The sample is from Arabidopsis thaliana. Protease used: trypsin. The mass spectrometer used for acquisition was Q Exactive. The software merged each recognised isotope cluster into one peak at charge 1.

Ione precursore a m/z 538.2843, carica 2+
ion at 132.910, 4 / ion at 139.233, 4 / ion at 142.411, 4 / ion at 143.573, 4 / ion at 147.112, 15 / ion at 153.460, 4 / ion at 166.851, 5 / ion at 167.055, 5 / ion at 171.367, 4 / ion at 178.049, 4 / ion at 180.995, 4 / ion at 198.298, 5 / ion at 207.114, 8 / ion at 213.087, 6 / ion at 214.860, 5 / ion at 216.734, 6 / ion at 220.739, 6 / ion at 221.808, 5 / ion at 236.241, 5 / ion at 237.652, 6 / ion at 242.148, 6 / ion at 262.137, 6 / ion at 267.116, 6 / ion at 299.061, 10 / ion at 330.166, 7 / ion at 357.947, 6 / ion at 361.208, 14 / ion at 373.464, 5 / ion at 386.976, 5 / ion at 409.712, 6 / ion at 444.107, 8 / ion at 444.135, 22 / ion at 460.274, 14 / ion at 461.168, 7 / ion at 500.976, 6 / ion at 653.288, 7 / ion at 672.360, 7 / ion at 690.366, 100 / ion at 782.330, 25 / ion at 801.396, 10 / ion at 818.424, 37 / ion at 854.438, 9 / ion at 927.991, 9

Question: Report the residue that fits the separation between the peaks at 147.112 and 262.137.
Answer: Gap 115.025: aspartate (D), residue mass 115.027.

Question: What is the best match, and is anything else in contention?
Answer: SGLQTEVVDK (secure, 99%)

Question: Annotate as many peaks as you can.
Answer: 147.112 = y1; 262.137 = y2; 361.208 = y3; 460.274 = y4; 690.366 = y6; 818.424 = y7; 409.712 = y7++; 672.360 = y6-H2O; 801.396 = y7-NH3; 242.148 = LQ internal; 330.166 = TEV internal